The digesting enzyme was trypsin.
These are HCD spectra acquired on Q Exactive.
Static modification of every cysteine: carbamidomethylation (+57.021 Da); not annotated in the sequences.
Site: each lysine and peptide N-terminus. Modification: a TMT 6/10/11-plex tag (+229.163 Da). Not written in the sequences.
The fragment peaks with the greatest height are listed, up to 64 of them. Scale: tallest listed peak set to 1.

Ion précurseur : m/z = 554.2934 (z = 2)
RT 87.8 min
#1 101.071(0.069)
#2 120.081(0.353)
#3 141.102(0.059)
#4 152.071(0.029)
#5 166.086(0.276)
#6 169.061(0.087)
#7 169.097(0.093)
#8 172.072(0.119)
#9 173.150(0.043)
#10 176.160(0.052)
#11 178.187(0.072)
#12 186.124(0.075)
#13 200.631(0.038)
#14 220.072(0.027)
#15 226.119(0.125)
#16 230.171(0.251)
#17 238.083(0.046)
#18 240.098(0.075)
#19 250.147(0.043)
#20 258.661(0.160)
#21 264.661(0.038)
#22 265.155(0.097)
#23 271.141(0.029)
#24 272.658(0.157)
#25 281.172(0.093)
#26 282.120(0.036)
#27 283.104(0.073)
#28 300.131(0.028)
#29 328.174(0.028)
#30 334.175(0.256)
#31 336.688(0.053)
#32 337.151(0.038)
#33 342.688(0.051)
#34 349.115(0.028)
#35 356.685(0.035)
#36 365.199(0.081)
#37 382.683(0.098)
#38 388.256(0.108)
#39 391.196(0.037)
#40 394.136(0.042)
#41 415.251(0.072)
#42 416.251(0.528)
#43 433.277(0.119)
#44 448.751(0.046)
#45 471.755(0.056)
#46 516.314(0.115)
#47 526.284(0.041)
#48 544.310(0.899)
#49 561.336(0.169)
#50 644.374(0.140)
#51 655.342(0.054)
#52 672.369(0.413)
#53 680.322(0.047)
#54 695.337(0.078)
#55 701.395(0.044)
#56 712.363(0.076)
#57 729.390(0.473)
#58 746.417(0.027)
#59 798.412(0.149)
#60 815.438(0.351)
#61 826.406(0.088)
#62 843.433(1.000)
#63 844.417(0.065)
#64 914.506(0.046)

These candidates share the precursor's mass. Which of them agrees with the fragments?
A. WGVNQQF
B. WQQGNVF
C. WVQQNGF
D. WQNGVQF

It's B: WQQGNVF. How many b and y ions match? 2 for A, 7 for B, 3 for C and 3 for D.

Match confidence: confident
Assigned peaks: 101.071 = immonium Q | 120.081 = immonium F | 166.086 = y1+ | 172.072 = internal GN | 230.171 = cleaved tag | 265.155 = y2+ | 271.141 = internal GNV | 300.131 = internal QGN | 388.256 = a1+ | 416.251 = b1+ | 516.314 = a2+ | 544.310 = b2+ | 644.374 = a3+ | 655.342 = b3-NH3+ | 672.369 = b3+ | 701.395 = a4+ | 712.363 = b4-NH3+ | 729.390 = b4+ | 815.438 = a5+ | 826.406 = b5-NH3+ | 843.433 = b5+